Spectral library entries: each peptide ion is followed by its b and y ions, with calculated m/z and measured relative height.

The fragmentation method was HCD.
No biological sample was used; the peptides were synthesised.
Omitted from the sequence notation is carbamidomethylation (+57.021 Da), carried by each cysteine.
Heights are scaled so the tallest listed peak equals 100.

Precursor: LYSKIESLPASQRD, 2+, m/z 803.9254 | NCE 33
277.155	18	b2
364.187	8	b3
418.204	3	y3
492.282	13	b4
505.237	5	y4
576.274	4	y5
605.366	22	b5
622.336	15	y11^2+
665.852	19	y12^2+
673.326	100	y6
734.408	9	b6
737.407	3	b13^2+
747.383	6	y13^2+
786.410	19	y7
821.440	5	b7
873.442	51	y8
934.524	7	b8
1002.485	97	y9
1115.569	67	y10
1243.664	6	y11
1330.696	17	y12

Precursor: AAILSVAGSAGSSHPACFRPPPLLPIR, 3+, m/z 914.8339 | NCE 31
143.081	1	b2
175.119	10	y1
256.166	37	b3
369.250	8	b4
456.282	7	b5
555.350	3	b6
626.387	2	b7
683.395	2	y11^2+
683.409	2	b8
767.440	21	y13^2+
835.969	7	y14^2+
879.485	7	y15^2+
902.582	3	y8
923.001	5	y16^2+
951.512	36	y17^2+
987.031	22	y18^2+
1030.547	22	y19^2+
1059.057	79	y20^2+
1094.576	100	y21^2+
1144.110	21	y22^2+
1179.623	8	b24^2+
1187.626	46	y23^2+
1244.168	12	y24^2+

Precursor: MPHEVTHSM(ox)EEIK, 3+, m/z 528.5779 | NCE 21
147.113	9	y1
229.101	18	b2
260.197	49	y2
366.159	4	b3
376.678	3	y6^2+
416.692	8	b7^2+
445.208	2	y7^2+
495.732	4	y8^2+
545.266	7	y9^2+
598.247	6	b10^2+
609.787	23	y10^2+
662.768	80	b11^2+
665.317	2	y5
678.317	100	y11^2+
695.318	4	b6
719.310	13	b12^2+
726.843	82	y12^2+
752.349	10	y6